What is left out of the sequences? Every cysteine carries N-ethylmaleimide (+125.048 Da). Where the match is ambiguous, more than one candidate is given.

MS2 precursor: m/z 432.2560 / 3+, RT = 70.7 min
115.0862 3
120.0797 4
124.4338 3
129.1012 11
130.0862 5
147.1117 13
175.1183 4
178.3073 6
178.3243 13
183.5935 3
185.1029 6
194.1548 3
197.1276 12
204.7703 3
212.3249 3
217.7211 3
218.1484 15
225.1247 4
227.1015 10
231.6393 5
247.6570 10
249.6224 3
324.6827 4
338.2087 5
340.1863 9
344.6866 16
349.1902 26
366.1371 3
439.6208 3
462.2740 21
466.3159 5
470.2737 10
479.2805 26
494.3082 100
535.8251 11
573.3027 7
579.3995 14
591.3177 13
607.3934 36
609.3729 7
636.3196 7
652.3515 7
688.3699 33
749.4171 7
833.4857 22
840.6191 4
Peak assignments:
ion	m/z
y1	147.1117
y2	218.1484
y3	349.1902
y4	462.2740
y4++	231.6393
y5	591.3177
y6	688.3699
y6++	344.6866
y8++	479.2805
y9++	535.8251
b2	225.1247
b3	338.2087
b4	494.3082
b4++	247.6570
b5	607.3934
b7	833.4857
y1-H2O	129.1012
y1-NH3	130.0862
y5-H2O	573.3027
y8-H2O++	470.2737
a2	197.1276
a4	466.3159
a5	579.3995
int. PE	227.1015
int. LPE	340.1863
Likeliest peptide: [-18.0106]-ELLRLPEIMAK
Match probability: 75%

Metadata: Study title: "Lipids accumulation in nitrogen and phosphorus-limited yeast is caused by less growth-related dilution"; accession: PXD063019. The study covers Yarrowia lipolytica and Rhodotorula toruloides. Sample conditions: strain: IFO0880; material: cells; method: label-free data-dependent acquisition, Orbitrap Fusion Lumos. For digestion, trypsin was used. Frag. method: HCD.